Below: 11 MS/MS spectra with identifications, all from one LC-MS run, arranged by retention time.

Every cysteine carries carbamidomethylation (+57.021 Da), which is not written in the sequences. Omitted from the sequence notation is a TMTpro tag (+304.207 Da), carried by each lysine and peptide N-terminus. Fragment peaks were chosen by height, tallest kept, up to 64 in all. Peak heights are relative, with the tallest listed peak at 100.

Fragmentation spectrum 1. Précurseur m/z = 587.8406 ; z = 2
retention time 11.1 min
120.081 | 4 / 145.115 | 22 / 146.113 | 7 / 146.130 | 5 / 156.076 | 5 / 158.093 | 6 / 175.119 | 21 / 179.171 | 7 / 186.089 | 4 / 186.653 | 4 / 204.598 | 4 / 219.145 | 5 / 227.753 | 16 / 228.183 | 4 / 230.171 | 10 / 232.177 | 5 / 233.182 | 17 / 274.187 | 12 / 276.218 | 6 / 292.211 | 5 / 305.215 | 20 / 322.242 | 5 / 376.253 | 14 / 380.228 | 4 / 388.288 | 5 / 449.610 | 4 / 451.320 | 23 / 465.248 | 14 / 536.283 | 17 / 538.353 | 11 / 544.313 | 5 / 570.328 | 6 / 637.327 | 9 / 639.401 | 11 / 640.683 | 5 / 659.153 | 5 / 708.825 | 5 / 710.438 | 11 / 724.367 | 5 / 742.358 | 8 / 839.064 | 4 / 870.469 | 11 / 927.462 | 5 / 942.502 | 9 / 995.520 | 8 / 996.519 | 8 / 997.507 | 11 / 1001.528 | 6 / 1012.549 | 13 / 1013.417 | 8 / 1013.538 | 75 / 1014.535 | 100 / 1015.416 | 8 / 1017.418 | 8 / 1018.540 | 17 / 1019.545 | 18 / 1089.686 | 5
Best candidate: CATLLHR, probability 90%
Theoretical neutral mass: 1173.6613 Da
Precursor error: +4.5 ppm
Backbone bonds with an ion: 4 of 6
From protein: Zinc finger protein 618 (ZNF618, Q5T7W0)
Peak annotations: 158.09 is y1-NH3+ | 175.12 is y1+ | 305.22 is whole tag | 465.25 is b1+ | 536.28 is b2+ | 538.35 is y4+ | 637.33 is b3+ | 639.40 is y5+ | 710.44 is y6+

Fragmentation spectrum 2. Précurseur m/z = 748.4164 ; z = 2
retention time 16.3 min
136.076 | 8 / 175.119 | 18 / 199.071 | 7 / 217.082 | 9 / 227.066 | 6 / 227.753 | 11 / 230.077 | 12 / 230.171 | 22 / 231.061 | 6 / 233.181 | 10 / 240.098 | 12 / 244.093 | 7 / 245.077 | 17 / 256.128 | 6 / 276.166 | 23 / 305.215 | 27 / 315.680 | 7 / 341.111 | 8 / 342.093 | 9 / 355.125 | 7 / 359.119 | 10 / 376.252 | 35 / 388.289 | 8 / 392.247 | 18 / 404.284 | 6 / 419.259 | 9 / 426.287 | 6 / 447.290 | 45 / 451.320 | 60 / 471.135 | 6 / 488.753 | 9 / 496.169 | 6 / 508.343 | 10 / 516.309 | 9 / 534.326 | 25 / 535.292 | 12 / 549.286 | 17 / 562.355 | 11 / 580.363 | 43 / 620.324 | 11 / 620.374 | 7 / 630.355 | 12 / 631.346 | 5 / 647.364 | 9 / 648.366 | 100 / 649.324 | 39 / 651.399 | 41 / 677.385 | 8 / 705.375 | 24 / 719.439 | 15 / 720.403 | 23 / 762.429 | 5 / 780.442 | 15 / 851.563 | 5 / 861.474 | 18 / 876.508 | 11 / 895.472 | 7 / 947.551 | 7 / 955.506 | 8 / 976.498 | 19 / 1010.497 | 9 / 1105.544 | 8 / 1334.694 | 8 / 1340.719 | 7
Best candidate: EDAPAAEGK, probability 90%
Theoretical neutral mass: 1494.8175 Da
Precursor error: +0.5 ppm
Backbone bonds with an ion: 4 of 8
From protein: Glutamate-rich protein 5 (ERICH5, Q6P6B1)
Peak annotations: 305.22 is whole tag | 451.32 is y1+ | 508.34 is y2+ | 549.29 is b2+ | 620.32 is b3+ | 762.43 is y5-NH3+ | 876.51 is y6+ | 947.55 is y7+

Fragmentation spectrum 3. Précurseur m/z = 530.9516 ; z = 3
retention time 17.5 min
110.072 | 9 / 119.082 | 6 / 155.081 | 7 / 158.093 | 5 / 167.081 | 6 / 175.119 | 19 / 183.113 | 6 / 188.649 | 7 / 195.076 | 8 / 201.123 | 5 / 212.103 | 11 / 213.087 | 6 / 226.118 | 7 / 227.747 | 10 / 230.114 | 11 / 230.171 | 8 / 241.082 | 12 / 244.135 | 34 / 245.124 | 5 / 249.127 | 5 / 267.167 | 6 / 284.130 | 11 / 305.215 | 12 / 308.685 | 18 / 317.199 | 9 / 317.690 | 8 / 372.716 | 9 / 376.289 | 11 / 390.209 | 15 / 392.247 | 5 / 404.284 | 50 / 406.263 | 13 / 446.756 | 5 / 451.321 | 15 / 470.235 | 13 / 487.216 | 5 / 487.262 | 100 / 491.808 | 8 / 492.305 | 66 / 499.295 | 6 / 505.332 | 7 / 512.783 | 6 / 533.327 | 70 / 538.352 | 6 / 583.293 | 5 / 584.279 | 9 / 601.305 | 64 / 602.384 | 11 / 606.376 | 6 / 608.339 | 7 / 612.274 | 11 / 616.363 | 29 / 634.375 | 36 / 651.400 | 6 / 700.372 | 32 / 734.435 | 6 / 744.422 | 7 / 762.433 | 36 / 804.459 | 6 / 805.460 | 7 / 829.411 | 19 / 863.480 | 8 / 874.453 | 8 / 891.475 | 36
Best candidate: VETQEVNPGASR, probability 99%
Theoretical neutral mass: 1589.8334 Da
Precursor error: -0.3 ppm
Backbone bonds with an ion: 9 of 11
From protein: Uncharacterized protein KIAA1671 (KIAA1671, Q9BY89)
Peak annotations: 155.08 is internal PG | 158.09 is y1-NH3+ | 175.12 is y1+ | 212.10 is internal NP | 226.12 is internal PGA | 230.11 is internal TQ | 244.14 is y5++ | 245.12 is y2-NH3+ | 305.22 is whole tag | 376.29 is a1+ | 390.21 is y4+ | 404.28 is b1+ | 470.24 is y5-NH3+ | 487.26 is y5+ | 505.33 is a2+ | 533.33 is b2+ | 583.29 is y6-H2O+ | 584.28 is y6-NH3+ | 601.31 is y6+ | 606.38 is a3+ | 616.36 is b3-H2O+ | 634.38 is b3+ | 700.37 is y7+ | 734.44 is a4+ | 744.42 is b4-H2O+ | 762.43 is b4+ | 829.41 is y8+ | 863.48 is a5+ | 874.45 is b5-NH3+ | 891.48 is b5+

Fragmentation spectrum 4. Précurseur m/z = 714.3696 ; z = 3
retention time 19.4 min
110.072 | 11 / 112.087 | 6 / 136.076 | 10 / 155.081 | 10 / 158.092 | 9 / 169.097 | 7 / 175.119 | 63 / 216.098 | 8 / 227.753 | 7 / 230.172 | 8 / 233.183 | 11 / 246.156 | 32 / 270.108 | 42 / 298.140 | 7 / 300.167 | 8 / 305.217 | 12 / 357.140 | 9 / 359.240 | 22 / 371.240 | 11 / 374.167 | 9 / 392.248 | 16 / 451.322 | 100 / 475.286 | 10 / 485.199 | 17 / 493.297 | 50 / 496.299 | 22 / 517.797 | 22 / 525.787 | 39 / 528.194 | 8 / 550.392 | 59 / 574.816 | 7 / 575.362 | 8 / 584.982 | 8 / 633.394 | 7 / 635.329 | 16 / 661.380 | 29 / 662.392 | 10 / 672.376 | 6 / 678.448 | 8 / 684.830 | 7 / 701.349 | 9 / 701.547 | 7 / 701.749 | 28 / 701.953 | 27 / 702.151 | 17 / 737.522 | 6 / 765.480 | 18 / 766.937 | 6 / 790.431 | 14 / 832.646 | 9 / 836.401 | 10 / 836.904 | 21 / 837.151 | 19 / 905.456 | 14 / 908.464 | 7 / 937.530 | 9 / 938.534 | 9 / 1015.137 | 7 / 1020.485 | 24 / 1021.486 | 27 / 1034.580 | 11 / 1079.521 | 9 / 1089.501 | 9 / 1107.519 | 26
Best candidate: STPAEDDSPGDSQVK, probability 99%
Theoretical neutral mass: 2140.0781 Da
Precursor error: +4.1 ppm
Backbone bonds with an ion: 12 of 14
From protein: Isoform 4 of LIM domain and actin-binding protein 1 (LIMA1, Q9UHB6-4)
Peak annotations: 270.11 is internal PGD | 298.14 is internal PAE | 305.22 is whole tag | 357.14 is internal DSPG | 392.25 is b1+ | 451.32 is y1+ | 475.29 is b2-H2O+ | 485.20 is internal PGDSQ | 493.30 is b2+ | 517.80 is y7++ | 528.19 is internal PAEDD | 550.39 is y2+ | 633.39 is a4+ | 661.38 is b4+ | 678.45 is y3+ | 765.48 is y4+ | 790.43 is b5+ | 905.46 is b6+ | 937.53 is y6+ | 938.53 is y6+ isotope | 1020.49 is b7+ | 1021.49 is b7+ isotope | 1034.58 is y7+ | 1079.52 is a8+ | 1089.50 is b8-H2O+ | 1107.52 is b8+

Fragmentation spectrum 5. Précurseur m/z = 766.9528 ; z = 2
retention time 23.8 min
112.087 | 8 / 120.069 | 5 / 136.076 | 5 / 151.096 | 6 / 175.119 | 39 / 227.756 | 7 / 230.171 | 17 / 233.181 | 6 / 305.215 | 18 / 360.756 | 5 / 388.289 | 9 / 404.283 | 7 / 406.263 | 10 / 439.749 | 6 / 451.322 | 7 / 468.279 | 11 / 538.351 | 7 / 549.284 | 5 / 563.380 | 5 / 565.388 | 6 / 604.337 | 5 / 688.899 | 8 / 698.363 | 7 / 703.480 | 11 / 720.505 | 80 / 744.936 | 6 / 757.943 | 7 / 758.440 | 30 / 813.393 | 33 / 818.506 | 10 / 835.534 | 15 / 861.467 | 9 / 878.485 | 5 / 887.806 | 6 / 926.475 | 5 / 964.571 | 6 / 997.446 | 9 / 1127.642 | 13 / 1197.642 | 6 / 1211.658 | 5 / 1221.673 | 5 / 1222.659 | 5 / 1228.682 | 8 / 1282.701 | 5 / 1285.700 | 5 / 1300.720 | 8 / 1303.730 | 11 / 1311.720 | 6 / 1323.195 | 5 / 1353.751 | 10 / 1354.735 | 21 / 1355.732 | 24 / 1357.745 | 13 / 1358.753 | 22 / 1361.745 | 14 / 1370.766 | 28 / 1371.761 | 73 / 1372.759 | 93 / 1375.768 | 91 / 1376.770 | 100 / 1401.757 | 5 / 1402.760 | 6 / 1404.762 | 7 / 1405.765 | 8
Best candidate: TYEDLKR, probability 99%
Theoretical neutral mass: 1531.8855 Da
Precursor error: +3.6 ppm
Backbone bonds with an ion: 6 of 6
From protein: Splicing factor 3A subunit 3 (SF3A3, Q12874)
Peak annotations: 112.09 is immonium R-NH3 | 136.08 is immonium Y | 175.12 is y1+ | 305.22 is whole tag | 406.26 is b1+ | 698.36 is b3+ | 703.48 is y3-NH3+ | 720.51 is y3+ | 757.94 is p-H2O++ | 758.44 is p-NH3++ | 813.39 is b4+ | 818.51 is y4-NH3+ | 835.53 is y4+ | 926.48 is b5+ | 964.57 is y5+ | 1127.64 is y6+

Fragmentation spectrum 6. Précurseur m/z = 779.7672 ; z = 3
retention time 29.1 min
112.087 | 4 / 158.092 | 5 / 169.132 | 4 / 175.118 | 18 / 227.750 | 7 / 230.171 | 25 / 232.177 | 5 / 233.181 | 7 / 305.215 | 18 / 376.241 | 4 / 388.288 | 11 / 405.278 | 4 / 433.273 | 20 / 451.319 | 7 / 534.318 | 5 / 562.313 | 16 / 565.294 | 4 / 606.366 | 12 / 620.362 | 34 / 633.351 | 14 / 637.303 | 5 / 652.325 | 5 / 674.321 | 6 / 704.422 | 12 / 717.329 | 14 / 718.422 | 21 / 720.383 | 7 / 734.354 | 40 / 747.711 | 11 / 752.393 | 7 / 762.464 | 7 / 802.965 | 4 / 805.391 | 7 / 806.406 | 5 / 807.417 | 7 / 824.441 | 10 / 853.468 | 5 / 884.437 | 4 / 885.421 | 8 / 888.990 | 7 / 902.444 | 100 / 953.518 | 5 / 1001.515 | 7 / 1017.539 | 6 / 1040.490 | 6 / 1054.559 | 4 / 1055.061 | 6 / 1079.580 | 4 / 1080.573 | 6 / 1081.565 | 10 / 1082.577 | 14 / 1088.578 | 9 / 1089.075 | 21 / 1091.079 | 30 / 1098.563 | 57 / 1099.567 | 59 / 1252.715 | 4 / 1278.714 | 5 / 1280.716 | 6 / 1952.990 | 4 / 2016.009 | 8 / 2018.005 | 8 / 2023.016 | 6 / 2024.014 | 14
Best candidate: QEASSKPVPAPGGGGFSR, probability 99%
Theoretical neutral mass: 2336.2734 Da
Precursor error: +2.7 ppm
Backbone bonds with an ion: 12 of 17
From protein: Zinc finger protein 516 (ZNF516, Q92618)
Peak annotations: 112.09 is immonium R-NH3 | 158.09 is y1-NH3+ | 175.12 is y1+ | 305.22 is whole tag | 405.28 is a1+ | 433.27 is b1+ | 534.32 is a2+ | 562.31 is b2+ | 620.36 is b6++ | 633.35 is b3+ | 637.30 is y7+ | 704.42 is internal SSKP | 717.33 is y8-NH3+ | 718.42 is b8++ | 720.38 is b4+ | 734.35 is y8+ | 805.39 is y9+ | 807.42 is b5+ | 884.44 is y10-H2O+ | 885.42 is y10-NH3+ | 902.44 is y10+ | 1001.52 is y11+ | 1098.56 is y12+ | 1099.57 is y12+ isotope

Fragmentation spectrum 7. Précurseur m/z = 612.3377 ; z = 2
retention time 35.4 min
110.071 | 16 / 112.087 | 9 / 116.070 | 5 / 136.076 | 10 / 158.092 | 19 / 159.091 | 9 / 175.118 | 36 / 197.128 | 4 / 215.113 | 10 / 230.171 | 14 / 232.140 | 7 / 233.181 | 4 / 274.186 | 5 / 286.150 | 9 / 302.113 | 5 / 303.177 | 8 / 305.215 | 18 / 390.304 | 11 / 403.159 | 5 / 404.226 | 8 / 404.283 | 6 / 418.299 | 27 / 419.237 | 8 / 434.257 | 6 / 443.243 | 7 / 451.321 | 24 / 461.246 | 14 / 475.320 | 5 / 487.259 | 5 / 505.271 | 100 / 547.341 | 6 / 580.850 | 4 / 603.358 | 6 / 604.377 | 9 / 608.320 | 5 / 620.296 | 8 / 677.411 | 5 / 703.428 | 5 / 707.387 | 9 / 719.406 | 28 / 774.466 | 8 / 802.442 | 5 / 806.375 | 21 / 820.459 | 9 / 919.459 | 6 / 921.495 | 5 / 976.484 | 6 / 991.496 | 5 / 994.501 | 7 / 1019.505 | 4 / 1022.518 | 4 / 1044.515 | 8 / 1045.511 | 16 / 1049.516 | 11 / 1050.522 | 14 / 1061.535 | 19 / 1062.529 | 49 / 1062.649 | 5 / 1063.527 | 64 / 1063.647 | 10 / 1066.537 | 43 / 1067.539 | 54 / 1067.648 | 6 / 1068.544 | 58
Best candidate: IWDTTAGR, probability 99%
Theoretical neutral mass: 1222.6631 Da
Precursor error: -1.8 ppm
Backbone bonds with an ion: 7 of 7
From protein: Notchless protein homolog 1 (NLE1, Q9NVX2)
Peak annotations: 112.09 is immonium R-NH3 | 158.09 is y1-NH3+ | 159.09 is immonium W | 175.12 is y1+ | 215.11 is y2-NH3+ | 232.14 is y2+ | 286.15 is y3-NH3+ | 303.18 is y3+ | 305.22 is whole tag | 390.30 is a1+ | 403.16 is internal WDT | 404.23 is y4+ | 418.30 is b1+ | 487.26 is y5-H2O+ | 505.27 is y5+ | 604.38 is b2+ | 620.30 is y6+ | 719.41 is b3+ | 802.44 is b4-H2O+ | 806.38 is y7+ | 820.46 is b4+ | 921.50 is b5+

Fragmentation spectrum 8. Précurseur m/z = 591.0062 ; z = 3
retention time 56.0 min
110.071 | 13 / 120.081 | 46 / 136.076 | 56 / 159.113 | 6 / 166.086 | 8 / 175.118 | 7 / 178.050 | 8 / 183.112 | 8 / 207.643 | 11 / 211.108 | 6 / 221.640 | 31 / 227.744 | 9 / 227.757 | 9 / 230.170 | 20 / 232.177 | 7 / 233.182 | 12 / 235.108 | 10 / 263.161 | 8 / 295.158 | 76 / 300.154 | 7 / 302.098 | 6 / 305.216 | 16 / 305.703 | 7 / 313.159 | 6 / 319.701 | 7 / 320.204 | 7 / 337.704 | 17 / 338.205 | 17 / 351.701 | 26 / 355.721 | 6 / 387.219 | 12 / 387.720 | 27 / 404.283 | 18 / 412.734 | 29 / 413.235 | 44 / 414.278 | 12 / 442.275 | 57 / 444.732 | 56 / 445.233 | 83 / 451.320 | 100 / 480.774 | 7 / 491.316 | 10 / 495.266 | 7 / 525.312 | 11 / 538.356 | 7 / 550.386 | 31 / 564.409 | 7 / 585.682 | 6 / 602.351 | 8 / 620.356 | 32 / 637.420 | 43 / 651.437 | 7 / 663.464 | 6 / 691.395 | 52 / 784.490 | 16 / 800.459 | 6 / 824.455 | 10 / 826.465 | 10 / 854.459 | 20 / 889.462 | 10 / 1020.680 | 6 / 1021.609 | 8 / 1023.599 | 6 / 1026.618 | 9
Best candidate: HM[Oxidation]LADVFSVK, probability 99%
Theoretical neutral mass: 1769.9995 Da
Precursor error: -1.6 ppm
Backbone bonds with an ion: 9 of 9
From protein: Translin-associated protein X (TSNAX, Q99598)
Peak annotations: 110.07 is immonium H | 120.08 is immonium F | 221.64 is b1++ | 235.11 is internal FS | 295.16 is b2++ | 300.15 is internal LAD | 305.22 is whole tag | 351.70 is b3++ | 387.22 is b4++ | 414.28 is a1+ | 442.28 is b1+ | 444.73 is b5++ | 451.32 is y1+ | 525.31 is b2-CH4SO+ | 550.39 is y2+ | 637.42 is y3+ | 784.49 is y4+ | 824.46 is b5-CH4SO+

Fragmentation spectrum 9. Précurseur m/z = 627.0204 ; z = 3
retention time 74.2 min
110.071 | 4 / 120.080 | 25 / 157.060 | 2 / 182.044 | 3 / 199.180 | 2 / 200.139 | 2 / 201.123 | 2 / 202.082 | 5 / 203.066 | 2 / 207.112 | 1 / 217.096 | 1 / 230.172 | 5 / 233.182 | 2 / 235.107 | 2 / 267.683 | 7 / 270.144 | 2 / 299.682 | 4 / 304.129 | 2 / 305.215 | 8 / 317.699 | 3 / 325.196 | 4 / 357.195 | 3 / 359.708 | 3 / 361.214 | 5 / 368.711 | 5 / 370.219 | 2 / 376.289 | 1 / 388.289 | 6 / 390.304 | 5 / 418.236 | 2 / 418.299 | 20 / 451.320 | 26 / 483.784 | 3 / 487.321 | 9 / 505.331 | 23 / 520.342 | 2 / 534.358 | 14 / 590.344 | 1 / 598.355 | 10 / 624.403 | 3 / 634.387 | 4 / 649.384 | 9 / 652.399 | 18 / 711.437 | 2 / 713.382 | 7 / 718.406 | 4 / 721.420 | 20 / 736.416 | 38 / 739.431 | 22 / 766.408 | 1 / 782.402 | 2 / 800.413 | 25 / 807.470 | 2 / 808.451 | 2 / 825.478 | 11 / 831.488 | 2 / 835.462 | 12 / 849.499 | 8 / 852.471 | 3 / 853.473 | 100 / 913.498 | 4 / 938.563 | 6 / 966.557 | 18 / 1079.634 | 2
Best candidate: ISFSNIISDM[Oxidation]K, probability 99%
Theoretical neutral mass: 1878.0418 Da
Precursor error: -1.3 ppm
Backbone bonds with an ion: 10 of 10
From protein: Small ribosomal subunit protein mS31 (MRPS31, Q92665)
Peak annotations: 120.08 is immonium F | 201.12 is internal IS | 202.08 is internal SN | 203.07 is internal SD | 207.11 is internal SF-CO | 217.10 is internal SF-H2O | 235.11 is internal SF | 267.68 is y2-CH4SO++ | 299.68 is y2++ | 305.22 is whole tag | 325.20 is y3-CH4SO++ | 357.20 is y3++ | 390.30 is a1+ | 418.30 is b1+ | 451.32 is y1+ | 487.32 is b2-H2O+ | 505.33 is b2+ | 534.36 is y2-CH4SO+ | 598.36 is y2+ | 624.40 is a3+ | 634.39 is b3-H2O+ | 649.38 is y3-CH4SO+ | 652.40 is b3+ | 711.44 is a4+ | 713.38 is y3+ | 721.42 is b4-H2O+ | 736.42 is y4-CH4SO+ | 739.43 is b4+ | 782.40 is y4-H2O+ | 800.41 is y4+ | 825.48 is a5+ | 835.46 is b5-H2O+ | 849.50 is y5-CH4SO+ | 853.47 is b5+ | 913.50 is y5+ | 938.56 is a6+ | 966.56 is b6+ | 1079.63 is b7+

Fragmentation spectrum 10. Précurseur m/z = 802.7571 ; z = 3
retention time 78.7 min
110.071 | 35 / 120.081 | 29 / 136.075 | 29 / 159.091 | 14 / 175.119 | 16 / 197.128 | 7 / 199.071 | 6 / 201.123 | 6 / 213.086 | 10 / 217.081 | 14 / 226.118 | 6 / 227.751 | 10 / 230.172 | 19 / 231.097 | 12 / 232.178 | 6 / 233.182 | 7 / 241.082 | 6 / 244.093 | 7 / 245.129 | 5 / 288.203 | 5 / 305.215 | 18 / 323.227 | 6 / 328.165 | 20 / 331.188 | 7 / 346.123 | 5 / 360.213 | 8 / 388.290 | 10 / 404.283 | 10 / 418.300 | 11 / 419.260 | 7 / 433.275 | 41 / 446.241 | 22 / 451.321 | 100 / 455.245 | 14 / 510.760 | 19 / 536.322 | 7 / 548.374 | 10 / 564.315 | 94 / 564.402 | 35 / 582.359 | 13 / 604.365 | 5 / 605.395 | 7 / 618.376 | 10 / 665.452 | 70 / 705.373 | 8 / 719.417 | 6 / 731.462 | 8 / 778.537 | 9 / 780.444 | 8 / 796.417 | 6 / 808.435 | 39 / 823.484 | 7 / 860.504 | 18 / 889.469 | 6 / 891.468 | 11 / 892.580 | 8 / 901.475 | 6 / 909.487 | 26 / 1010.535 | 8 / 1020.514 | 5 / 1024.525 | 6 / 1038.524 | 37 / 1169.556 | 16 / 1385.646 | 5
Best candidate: QMPFTEMSEENITIK, probability 99%
Theoretical neutral mass: 2405.2468 Da
Precursor error: +1.1 ppm
Backbone bonds with an ion: 12 of 14
From protein: DNA mismatch repair protein Msh2 (MSH2, P43246)
Peak annotations: 120.08 is immonium F | 199.07 is internal SE-H2O | 213.09 is internal TE-H2O | 217.08 is internal SE | 231.10 is internal TE | 244.09 is internal EN | 245.13 is internal PF | 305.22 is whole tag | 346.12 is internal SEE | 433.28 is b1+ | 451.32 is y1+ | 536.32 is a2+ | 564.32 is b2+ | 564.40 is y2+ | 665.45 is y3+ | 778.54 is y4+ | 780.44 is a4+ | 808.44 is b4+ | 891.47 is b5-H2O+ | 892.58 is y5+ | 909.49 is b5+ | 1010.54 is a6+ | 1020.51 is b6-H2O+ | 1038.52 is b6+ | 1169.56 is b7+ | 1385.65 is b9+

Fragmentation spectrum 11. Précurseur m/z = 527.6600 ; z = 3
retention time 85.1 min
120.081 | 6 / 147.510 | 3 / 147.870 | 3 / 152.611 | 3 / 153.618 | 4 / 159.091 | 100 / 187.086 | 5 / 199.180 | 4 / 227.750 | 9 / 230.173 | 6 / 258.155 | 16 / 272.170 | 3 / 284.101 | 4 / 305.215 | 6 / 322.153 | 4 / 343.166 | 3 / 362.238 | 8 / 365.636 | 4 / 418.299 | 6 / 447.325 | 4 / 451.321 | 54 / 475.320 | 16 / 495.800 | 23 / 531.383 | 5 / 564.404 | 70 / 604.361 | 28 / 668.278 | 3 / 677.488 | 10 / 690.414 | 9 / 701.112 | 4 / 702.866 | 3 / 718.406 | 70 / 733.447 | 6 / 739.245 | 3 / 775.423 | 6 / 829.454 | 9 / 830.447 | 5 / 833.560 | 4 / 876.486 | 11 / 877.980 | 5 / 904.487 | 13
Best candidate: GLENWLLK, probability 99%
Theoretical neutral mass: 1579.9583 Da
Precursor error: -0.1 ppm
Backbone bonds with an ion: 7 of 7
From protein: Nuclear receptor coactivator 4 (NCOA4, Q13772)
Peak annotations: 159.09 is immonium W | 305.22 is whole tag | 362.24 is b1+ | 447.33 is a2+ | 451.32 is y1+ | 475.32 is b2+ | 564.40 is y2+ | 604.36 is b3+ | 677.49 is y3+ | 690.41 is a4+ | 718.41 is b4+ | 876.49 is a5+ | 904.49 is b5+

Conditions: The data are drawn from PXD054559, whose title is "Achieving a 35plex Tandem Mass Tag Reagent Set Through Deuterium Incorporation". Biological source: Homo sapiens. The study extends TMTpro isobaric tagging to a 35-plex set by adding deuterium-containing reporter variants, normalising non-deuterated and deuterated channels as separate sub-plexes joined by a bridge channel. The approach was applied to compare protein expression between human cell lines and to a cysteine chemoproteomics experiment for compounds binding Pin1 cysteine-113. Experimental condition: material: cells. Enzyme: trypsin. Fragmentation mode: HCD.